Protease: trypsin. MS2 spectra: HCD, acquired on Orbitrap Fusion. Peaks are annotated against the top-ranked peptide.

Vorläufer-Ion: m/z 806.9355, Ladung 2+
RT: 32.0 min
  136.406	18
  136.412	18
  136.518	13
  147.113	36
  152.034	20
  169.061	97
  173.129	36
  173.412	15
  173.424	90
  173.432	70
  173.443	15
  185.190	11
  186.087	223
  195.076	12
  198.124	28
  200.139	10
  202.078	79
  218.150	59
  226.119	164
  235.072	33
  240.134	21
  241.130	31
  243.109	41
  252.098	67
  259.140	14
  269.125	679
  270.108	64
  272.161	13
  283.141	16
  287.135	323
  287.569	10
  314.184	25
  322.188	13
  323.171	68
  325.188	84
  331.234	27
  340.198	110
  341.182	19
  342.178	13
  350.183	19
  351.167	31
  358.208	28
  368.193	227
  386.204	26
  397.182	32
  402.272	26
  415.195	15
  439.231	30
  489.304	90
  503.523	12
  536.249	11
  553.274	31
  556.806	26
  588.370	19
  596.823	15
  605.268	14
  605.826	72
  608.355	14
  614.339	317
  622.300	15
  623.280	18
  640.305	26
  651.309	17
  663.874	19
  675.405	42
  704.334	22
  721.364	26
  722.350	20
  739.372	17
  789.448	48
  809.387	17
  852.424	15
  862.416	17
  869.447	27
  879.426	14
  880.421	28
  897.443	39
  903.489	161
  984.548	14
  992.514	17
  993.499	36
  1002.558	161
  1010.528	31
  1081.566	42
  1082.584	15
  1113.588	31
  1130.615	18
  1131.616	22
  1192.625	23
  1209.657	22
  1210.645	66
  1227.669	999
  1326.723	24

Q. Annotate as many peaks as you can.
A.
147.113 → y1
218.150 → y2
331.234 → y3
402.272 → y4
489.304 → y5
588.370 → y6
675.405 → y7
789.448 → y8
903.489 → y9
1002.558 → y10
1130.615 → y11
1227.669 → y12
614.339 → y12²⁺
663.874 → y13²⁺
186.087 → b2
287.135 → b3
386.204 → b4
200.139 → y2-H2O
984.548 → y10-H2O
1113.588 → y11-NH3
556.806 → y11-H2O²⁺
1209.657 → y12-H2O
1210.645 → y12-NH3
605.826 → y12-NH3²⁺
169.061 → b2-NH3
269.125 → b3-H2O
270.108 → b3-NH3
368.193 → b4-H2O
259.140 → a3
358.208 → a4
198.124 → internal PQ-CO
226.119 → internal PQ
272.161 → internal SAL
325.188 → internal VPQ
342.178 → internal QVN
415.195 → internal VNNS
439.231 → internal PQVN
553.274 → internal PQVNN
640.305 → internal PQVNNS
1131.616 → y11 13C

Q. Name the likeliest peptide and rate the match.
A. GQTVPQVNNSVSALAK
Assignment confidence: high
Runners-up: none

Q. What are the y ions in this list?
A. y1, y2, y3, y4, y5, y6, y7, y8, y9, y10, y11, y12 and y13.

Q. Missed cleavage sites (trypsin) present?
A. None were missed.

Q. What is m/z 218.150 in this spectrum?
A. m/z 218.150 is identified as y2, representing the last 2 residues (AK), charge 1+.

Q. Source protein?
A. Myosin heavy chain, fast skeletal muscle (LOC106595831, A0ABM3E522, Salmo salar), residues 421 to 436; number of other genes with the same peptide: 18.